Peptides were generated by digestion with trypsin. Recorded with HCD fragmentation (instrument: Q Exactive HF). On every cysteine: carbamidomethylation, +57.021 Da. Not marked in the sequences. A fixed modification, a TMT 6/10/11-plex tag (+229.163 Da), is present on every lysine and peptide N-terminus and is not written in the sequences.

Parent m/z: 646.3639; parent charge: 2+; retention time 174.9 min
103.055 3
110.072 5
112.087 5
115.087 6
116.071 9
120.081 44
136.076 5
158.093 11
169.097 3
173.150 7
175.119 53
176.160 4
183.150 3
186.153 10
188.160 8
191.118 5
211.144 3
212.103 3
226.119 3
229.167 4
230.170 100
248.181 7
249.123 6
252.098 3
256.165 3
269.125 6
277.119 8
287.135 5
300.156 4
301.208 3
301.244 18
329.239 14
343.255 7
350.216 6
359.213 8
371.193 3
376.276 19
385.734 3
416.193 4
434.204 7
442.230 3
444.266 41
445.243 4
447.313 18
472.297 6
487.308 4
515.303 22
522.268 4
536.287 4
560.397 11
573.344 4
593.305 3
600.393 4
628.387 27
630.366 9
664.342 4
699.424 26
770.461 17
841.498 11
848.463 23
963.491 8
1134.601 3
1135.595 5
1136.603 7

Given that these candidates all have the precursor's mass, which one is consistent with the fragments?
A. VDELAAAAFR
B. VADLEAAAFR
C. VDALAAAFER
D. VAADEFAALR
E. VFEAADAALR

C = VDALAAAFER.

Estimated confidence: 99%
Assigned peaks: 175.119 y1 +R | 522.268 y4 +AFE | 593.305 y5 +A | 664.342 y6 +A | 848.463 y8 +AL | 963.491 y9 +D | 329.239 b1 +V | 444.266 b2 +D | 515.303 b3 +A | 628.387 b4 +L | 699.424 b5 +A | 770.461 b6 +A | 841.498 b7 +A | 158.093 y1-NH3 | 287.135 y2-NH3 | 434.204 y3-NH3 | 301.244 a1 | 487.308 a3 | 600.393 a4 | 249.123 int. FE-CO | 256.165 int. ALA | 277.119 int. FE | 300.156 int. DAL | 371.193 int. DALA | 112.087 R-NH3 immonium | 120.081 F immonium | 230.170 tag ion